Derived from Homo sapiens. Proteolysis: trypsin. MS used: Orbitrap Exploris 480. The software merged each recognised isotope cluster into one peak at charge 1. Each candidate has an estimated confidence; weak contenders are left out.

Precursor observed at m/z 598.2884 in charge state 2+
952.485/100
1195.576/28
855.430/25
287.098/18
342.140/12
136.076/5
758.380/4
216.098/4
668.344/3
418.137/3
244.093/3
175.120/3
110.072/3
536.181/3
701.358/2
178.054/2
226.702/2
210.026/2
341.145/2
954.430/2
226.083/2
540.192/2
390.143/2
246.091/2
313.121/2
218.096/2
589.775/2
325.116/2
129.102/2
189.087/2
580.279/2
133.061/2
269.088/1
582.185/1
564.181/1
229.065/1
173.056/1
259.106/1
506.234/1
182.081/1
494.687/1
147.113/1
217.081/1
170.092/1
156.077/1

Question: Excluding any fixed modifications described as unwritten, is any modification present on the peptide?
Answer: Modifications to report: none.

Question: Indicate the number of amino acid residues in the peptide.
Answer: 11 residues in total.

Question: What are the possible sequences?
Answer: NEPPGPIDNSR - confident, 99%

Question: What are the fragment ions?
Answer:
mz,ion
952.49,y9
1195.58,parent
855.43,y8
758.38,y7
216.10,a2
244.09,b2
175.12,y1
701.36,y6
341.15,b3
226.08,b2-H2O
589.78,parent-NH3++